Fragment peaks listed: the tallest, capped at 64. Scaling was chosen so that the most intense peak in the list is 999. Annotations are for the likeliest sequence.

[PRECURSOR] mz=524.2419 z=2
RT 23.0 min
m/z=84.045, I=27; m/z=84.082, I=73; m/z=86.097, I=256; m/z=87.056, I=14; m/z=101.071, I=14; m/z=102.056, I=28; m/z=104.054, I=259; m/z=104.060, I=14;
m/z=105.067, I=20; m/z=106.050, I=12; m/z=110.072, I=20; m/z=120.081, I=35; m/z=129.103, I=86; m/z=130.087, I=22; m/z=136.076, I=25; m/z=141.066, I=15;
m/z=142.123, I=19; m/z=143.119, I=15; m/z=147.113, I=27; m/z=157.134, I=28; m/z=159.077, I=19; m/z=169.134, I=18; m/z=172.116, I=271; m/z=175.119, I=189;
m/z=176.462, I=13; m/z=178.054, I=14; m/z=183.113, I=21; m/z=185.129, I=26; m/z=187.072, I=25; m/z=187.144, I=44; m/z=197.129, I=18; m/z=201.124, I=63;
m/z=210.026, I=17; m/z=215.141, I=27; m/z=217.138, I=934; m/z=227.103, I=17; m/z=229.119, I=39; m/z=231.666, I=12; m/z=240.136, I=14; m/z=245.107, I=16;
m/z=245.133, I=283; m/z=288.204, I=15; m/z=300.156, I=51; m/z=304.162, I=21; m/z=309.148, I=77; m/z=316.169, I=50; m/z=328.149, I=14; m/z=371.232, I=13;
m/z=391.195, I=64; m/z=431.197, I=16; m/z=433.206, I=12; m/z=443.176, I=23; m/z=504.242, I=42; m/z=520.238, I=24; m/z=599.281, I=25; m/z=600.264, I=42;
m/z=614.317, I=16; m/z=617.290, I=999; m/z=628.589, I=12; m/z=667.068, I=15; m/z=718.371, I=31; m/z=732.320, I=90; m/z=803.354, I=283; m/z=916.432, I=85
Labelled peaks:
- y1 +R, 175.119
- y3 +TD, 391.195
- y4 +E, 520.238
- y5 +P, 617.290
- y5++, 309.148
- y6 +D, 732.320
- y7 +A, 803.354
- y8 +L, 916.432
- b2 +ML, 245.133
- b3 +A, 316.169
- b4 +D, 431.197
- y5-H2O, 599.281
- y5-NH3, 600.264
- a2, 217.138
- int LA-CO, 157.134
- int AD-CO, 159.077
- int LA, 185.129
- int AD, 187.072
- int PE, 227.103
- int LAD, 300.156
- int PET, 328.149
- int DPET, 443.176
- Imm-E-H2O, 84.045
- Imm-L/I, 86.097
- Imm-E, 102.056
- Imm-M, 104.054
Suggested sequence: MLADPETDR - very strong
Mods: none; Molecular formula: C42H70N12O17S; Precursor mass error: -1.0 ppm; Bond coverage: 7 of 8; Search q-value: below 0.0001; Protein's organism: Gibberella zeae

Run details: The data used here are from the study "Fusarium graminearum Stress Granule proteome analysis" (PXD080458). The sample originates from Fusarium graminearum. Recorded for this sample: extract: stress granule-enriched fraction. Peptides were generated by digestion with trypsin. Spectra were acquired on Q Exactive.